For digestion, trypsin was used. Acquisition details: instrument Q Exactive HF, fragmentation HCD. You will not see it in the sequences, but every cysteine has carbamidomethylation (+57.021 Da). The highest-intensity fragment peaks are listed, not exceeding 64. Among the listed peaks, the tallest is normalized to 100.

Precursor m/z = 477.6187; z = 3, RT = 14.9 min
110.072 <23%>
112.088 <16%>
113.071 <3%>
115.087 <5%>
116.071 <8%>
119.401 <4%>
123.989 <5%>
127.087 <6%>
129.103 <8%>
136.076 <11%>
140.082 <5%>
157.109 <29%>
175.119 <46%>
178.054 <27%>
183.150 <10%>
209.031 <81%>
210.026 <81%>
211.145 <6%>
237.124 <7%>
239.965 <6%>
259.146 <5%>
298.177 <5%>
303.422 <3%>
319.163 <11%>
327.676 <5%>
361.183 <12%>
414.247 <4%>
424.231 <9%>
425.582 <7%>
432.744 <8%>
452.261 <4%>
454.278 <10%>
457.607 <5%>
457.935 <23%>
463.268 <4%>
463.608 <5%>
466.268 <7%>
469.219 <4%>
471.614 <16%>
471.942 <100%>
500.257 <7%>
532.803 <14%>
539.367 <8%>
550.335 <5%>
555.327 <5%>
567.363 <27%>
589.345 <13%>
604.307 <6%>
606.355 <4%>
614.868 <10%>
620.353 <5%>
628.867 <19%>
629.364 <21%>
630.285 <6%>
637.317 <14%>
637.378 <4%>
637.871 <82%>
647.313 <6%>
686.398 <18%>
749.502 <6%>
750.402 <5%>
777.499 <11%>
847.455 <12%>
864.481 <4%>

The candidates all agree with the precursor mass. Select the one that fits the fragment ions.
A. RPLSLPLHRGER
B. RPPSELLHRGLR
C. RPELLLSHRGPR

A, sequence RPLSLPLHRGER. b and y ion matches: 13 for A, 4 for B and 4 for C.

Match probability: 0.99
Peak labels: y1 (175.119) | y3 (361.183) | y4(2+) (259.146) | y5(2+) (327.676) | y7 (864.481) | y7(2+) (432.744) | y9(2+) (532.803) | y10(2+) (589.345) | y11(2+) (637.871) | y11(3+) (425.582) | b4 (454.278) | b5 (567.363) | b7 (777.499) | b11(2+) (628.867) | y1-H2O (157.109) | y4-NH3 (500.257) | y5-NH3 (637.317) | y5-NH3(2+) (319.163) | y6-NH3 (750.402) | y7-NH3 (847.455) | y7-NH3(2+) (424.231) | y11-NH3(2+) (629.364) | b5-NH3 (550.335) | b11-NH3(2+) (620.353) | a5 (539.367) | a7 (749.502) | p-H2O(3+) (471.614) | p-NH3(3+) (471.942) | int. PL-CO (183.150) | int. PL (211.145) | int. PLS (298.177) | immonium H (110.072) | immonium R-NH3 (112.088)